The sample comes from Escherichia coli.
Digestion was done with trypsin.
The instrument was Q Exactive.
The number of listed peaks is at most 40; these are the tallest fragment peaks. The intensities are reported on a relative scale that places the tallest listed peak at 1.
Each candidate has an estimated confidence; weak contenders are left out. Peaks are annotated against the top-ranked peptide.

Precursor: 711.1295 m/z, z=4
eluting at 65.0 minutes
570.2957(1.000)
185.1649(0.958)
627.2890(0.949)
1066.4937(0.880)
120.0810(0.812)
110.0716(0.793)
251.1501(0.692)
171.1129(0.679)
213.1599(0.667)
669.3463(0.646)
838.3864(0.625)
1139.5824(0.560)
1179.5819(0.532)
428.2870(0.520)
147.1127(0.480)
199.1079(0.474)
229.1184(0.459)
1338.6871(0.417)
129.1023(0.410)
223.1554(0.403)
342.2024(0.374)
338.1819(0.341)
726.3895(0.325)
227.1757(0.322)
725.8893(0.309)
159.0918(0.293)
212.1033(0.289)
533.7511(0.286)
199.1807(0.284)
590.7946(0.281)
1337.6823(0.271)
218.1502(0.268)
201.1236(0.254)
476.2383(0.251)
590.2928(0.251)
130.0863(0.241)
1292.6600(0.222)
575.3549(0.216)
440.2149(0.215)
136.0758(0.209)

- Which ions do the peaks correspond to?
  * 147.1127 = y1
* 218.1502 = y2
* 428.2870 = y4
* 575.3549 = y5
* 1139.5824 = y10
* 570.2957 = y10(2+)
* 1337.6823 = y12
* 669.3463 = y12(2+)
* 725.8893 = y13(2+)
* 251.1501 = b2
* 627.2890 = b5
* 838.3864 = b7
* 476.2383 = b8(2+)
* 1066.4937 = b9
* 533.7511 = b9(2+)
* 1179.5819 = b10
* 590.2928 = b10(2+)
* 1292.6600 = b11
* 129.1023 = y1-18
* 130.0863 = y1-17
* 201.1236 = y2-17
* 223.1554 = a2
* 171.1129 = internal PT-28
* 185.1649 = internal IV-28
* 199.1079 = internal PT
* 199.1807 = internal LI-28
* 212.1033 = internal PN
* 213.1599 = internal IV
* 227.1757 = internal LI
* 229.1184 = internal ID
* 342.2024 = internal IDL
* 440.2149 = internal DPNI
* 110.0716 = Imm-H
* 120.0810 = Imm-F
* 590.7946 = b10(2+) iso1
* 726.3895 = y13(2+) iso1
* 1338.6871 = y12 iso1

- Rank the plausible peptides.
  {"HLFNDPNIDLIVIPTPNDTHFPLAK": "confident"}

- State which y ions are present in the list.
  y1, y2, y4, y5, y10, y12 and y13.

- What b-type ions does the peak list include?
  b2, b5, b7, b8, b9, b10 and b11.

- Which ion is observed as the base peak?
  m/z 570.2957 represents y10(2+), namely the last 10 residues (PNDTHFPLAK), charge 2+.